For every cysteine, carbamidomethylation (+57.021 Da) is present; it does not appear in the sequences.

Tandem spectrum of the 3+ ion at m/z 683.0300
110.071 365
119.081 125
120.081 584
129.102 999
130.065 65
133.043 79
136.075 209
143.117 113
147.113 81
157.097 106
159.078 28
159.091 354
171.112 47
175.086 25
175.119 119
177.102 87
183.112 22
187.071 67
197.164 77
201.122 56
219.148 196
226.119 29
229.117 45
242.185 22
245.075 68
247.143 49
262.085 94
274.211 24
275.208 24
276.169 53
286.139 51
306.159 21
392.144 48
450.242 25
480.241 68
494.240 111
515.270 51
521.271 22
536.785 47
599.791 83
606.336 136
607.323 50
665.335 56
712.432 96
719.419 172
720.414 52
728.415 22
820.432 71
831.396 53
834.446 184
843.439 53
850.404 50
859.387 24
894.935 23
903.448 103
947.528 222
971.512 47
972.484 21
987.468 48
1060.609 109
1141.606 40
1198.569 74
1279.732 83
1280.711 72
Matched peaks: {"110.07": "immonium H", "120.08": "immonium F", "136.08": "immonium Y", "175.12": "y1", "242.19": "b2", "286.14": "internal DIG", "450.24": "y4", "494.24": "b8++", "606.34": "y6", "607.32": "b10++", "719.42": "y7", "834.45": "y8", "850.40": "b7", "894.94": "y16-NH3++", "903.45": "y16++", "947.53": "y9", "987.47": "b8", "1060.61": "y10"}
Proposed sequence: KIAEYMNHLIDIGVAGFR [0.99]
Elemental formula: C93H147N25O25S
Calculated mass: 2046.0721 Da
Precursor error: -1.9 ppm
Neutral mass: 2046.068 Da
Order not shown by the fragments: K1-I2, A3-N7, G13-V14, A15-F17

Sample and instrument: The biological material was derived from Homo sapiens. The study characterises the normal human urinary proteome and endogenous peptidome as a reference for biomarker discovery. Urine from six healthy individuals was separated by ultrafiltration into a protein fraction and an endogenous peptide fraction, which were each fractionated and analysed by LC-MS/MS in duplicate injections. Experimental condition: material: urine; clinical group: healthy; extract: protein fraction (ultrafiltration retentate, digested); fraction: fraction 7-9; method: LC-MS/MS, Q Exactive. The technique used to fragment the peptides was HCD.